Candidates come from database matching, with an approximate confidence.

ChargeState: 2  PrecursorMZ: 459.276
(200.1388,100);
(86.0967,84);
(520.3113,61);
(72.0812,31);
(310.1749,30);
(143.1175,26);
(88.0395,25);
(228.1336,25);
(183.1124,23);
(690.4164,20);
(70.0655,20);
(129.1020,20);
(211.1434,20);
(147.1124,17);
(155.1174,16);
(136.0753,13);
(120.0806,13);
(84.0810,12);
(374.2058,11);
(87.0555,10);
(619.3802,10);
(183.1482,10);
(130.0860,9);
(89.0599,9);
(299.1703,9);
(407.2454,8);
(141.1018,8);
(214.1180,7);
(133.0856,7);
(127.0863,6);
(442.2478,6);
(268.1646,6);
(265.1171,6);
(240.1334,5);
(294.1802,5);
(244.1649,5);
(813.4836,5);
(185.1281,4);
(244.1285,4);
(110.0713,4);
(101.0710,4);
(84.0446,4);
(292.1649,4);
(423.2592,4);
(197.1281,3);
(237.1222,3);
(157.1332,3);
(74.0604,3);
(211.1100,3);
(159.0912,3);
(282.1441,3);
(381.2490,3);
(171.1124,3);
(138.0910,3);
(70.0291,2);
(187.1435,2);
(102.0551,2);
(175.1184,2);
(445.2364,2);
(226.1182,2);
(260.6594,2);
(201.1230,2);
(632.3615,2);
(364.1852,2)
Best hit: NLAVPLYK (near certain, 99%)
Mods: none
Cleavages seen: 6 of 7
Neutral mass: 916.537 Da
Labelled peaks: {"147.1124": "y1", "310.1749": "y2", "423.2592": "y3", "520.3113": "y4", "260.6594": "y4^2", "619.3802": "y5", "690.4164": "y6", "228.1336": "b2", "299.1703": "b3", "129.1020": "y1-H2O", "130.0860": "y1-NH3", "292.1649": "y2-H2O", "211.1100": "b2-NH3", "282.1441": "b3-NH3", "87.0555": "a1", "200.1388": "a2", "143.1175": "internal AV-CO", "157.1332": "internal LA-CO", "171.1124": "internal AV", "183.1482": "internal PL-CO", "185.1281": "internal LA", "197.1281": "internal VP", "211.1434": "internal PL", "268.1646": "internal AVP", "374.2058": "internal PLY", "381.2490": "internal LAVP", "70.0655": "imm(P)", "72.0812": "imm(V)", "84.0810": "imm(K-NH3)", "86.0967": "imm(L/I)", "136.0753": "imm(Y)"}

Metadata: Recorded for this sample: material: liver. Digestion: trypsin. Fragment ions were generated by HCD.